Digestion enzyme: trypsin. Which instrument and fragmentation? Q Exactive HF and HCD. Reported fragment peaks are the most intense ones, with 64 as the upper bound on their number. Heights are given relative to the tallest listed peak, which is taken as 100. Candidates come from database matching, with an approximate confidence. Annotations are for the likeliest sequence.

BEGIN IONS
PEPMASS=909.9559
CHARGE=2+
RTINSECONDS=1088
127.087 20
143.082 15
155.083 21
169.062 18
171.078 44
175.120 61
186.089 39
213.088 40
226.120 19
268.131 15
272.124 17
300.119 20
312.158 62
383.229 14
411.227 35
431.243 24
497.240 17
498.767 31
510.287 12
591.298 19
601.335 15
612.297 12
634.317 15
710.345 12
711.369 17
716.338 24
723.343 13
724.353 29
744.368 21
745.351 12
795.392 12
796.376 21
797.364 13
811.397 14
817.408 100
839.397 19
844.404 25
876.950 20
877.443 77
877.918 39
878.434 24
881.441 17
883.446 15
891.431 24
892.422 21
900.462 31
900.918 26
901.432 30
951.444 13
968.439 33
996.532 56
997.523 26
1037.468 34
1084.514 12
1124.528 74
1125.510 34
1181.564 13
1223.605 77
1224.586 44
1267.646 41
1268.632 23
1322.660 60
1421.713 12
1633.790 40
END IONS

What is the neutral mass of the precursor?
1817.897 Da [(m/z − 1.00728) × 2].

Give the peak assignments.
175.120 -> y1 +R; 724.353 -> y5; 839.397 -> y6 +D; 968.439 -> y7 +E; 1124.528 -> y8 +K(fo); 1223.605 -> y9 +V; 612.297 -> y9++; 1322.660 -> y10 +V; 1421.713 -> y11 +V; 711.369 -> y11++; 1633.790 -> y13 +PD; 817.408 -> y13++; 881.441 -> y14++ +Q; 186.089 -> b2 +GQ; 497.240 -> b5 +PDV; 1224.586 -> b11; 169.062 -> b2-NH3; 901.432 -> p-NH3++; 312.158 -> int. PDV; 411.227 -> int. PDVV

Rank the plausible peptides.
GQPDVVVK(fo)EDEEYKR (good, 90%)

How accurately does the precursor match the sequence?
m/z calculated: 909.9471. Resulting error: +9.7 ppm.

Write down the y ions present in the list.
y1, y5, y6, y7, y8, y9, y10, y11, y13 and y14.